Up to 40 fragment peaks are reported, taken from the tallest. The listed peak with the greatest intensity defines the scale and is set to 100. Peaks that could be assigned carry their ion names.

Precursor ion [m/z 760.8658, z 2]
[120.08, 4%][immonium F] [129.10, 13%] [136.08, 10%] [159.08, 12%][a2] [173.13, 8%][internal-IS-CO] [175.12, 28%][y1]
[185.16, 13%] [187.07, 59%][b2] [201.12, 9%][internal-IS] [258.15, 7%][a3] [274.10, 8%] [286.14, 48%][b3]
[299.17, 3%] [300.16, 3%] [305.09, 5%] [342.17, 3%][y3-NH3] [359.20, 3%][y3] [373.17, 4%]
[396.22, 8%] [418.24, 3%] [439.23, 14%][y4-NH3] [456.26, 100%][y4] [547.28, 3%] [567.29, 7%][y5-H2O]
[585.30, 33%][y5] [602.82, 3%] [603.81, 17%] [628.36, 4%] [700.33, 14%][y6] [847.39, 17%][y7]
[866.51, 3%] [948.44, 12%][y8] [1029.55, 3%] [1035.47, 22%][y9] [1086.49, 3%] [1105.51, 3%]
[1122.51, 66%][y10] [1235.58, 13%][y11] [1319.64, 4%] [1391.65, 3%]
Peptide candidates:
* GEVISSTFDEPPSR [confident, 99%]
Modified residues: none
Molecular formula: C65H101N17O25
Calculated mass: 1519.7155 Da
Mass error: +1.0 ppm
Intensity explained: 81%
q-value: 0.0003
Measured neutral mass: 1519.717 Da
Residues the ladder does not order: G1-E2, P12-S13

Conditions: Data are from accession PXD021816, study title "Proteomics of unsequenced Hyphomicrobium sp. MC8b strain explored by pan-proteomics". organism=Hyphomicrobium sp. MC8b. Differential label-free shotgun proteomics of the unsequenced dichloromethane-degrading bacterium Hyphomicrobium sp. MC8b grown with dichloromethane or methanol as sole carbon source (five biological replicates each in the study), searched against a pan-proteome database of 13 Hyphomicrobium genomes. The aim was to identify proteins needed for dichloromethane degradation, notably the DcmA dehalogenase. Proteolytic enzyme: trypsin. Instrument | Q Exactive HF.